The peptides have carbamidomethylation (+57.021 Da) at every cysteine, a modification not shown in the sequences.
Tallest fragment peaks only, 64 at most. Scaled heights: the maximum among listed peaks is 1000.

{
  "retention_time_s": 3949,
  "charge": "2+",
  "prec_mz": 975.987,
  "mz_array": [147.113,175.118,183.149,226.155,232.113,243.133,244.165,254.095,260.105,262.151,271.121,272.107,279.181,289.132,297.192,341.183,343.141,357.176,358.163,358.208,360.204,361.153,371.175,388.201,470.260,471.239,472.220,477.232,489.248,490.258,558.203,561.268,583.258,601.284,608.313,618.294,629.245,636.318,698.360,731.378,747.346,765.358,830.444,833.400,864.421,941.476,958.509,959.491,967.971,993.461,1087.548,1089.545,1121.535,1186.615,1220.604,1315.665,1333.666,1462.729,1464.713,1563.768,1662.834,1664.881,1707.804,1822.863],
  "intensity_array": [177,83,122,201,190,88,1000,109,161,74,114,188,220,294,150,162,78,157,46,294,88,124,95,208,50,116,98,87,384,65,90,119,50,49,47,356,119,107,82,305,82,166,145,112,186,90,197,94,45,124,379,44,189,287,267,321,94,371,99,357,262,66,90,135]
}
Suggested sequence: KCVTFEVEQVIEMNPK
Estimated confidence: 99%
Chemical formula: C85H139N21O27S2 | Calculated mass: 1949.9591 Da | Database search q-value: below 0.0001 | Neutral mass: 1949.959 Da | Stretches of unproven order: none
Identified fragments: y1 147.113, y2-H2O 226.155, int(CV-CO) 232.113, int(IE) 243.133, y2 244.165, int(CV) 260.105, b2-H2O 271.121, b2-NH3 272.107, b2 289.132, y3-NH3 341.183, int(MNP) 343.141, int(VEQ) 357.176, int(EVE) 358.163, y3 358.208, a3 360.204, int(CVT) 361.153, b3-NH3 371.175, b3 388.201, int(EQVI) 470.260, b4-H2O 471.239, b4-NH3 472.220, int(VTFE) 477.232, b4 489.248, b9++ 561.268, y5 618.294, b5 636.318, y6 731.378, b6-H2O 747.346, b6 765.358, y7 830.444, b7 864.421, y8-NH3 941.476, y8 958.509, b8 993.461, y9 1087.548, b9 1121.535, y10 1186.615, b10 1220.604, y11 1315.665, b11 1333.666, b12 1462.729, y13 1563.768, y14 1662.834, b14 1707.804, y15 1822.863

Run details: Sample organism: Dreissena polymorpha. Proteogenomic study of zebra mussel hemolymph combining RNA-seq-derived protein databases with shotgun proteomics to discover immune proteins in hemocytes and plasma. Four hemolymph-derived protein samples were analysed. Proteolytic enzyme: trypsin. Acquisition instrument: Q Exactive.